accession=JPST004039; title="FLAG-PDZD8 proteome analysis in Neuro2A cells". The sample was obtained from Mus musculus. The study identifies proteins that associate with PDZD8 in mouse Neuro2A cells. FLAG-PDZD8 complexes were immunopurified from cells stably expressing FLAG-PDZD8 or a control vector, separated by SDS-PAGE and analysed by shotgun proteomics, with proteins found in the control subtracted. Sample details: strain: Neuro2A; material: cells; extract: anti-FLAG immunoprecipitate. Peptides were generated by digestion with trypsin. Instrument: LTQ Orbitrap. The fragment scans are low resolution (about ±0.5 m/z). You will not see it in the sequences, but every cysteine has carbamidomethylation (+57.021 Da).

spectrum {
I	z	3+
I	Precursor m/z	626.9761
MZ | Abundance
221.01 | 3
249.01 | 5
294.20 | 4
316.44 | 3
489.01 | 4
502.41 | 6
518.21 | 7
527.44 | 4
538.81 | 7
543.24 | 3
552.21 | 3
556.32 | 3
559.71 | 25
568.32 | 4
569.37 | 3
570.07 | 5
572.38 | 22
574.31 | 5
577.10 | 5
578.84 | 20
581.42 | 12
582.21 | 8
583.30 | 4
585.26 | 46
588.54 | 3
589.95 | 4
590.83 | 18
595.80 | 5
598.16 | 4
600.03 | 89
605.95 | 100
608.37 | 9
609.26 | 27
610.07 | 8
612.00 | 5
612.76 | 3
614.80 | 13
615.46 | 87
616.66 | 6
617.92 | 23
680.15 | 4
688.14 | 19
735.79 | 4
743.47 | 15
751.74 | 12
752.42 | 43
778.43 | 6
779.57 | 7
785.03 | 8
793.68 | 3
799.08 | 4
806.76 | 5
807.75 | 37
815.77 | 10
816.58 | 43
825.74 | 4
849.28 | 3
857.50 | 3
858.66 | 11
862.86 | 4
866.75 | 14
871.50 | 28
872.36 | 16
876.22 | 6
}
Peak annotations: 221.01 = a2; 249.01 = b2; 294.20 = y2; 502.41 = y8^2; 518.21 = y4; 559.71 = y9^2; 614.80 = y10-18^2; 688.14 = y11^2; 751.74 = y12^2; 778.43 = y6; 815.77 = y13^2; 866.75 = y14^2 or b14^2; 876.22 = b7
Best candidate: M[+15.9949]TQQQENPKFLSHFK
Probability correct: 99%
Modified residues: oxidation on M1; Chemical formula: C83H127N23O25S; Explained intensity: 14%; Bonds covered: 8 of 14; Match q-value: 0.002; Protein: Protein flightless-1 homolog (Flii, Q9JJ28); Residues: 1023-1037; Neutral mass: 1877.906 Da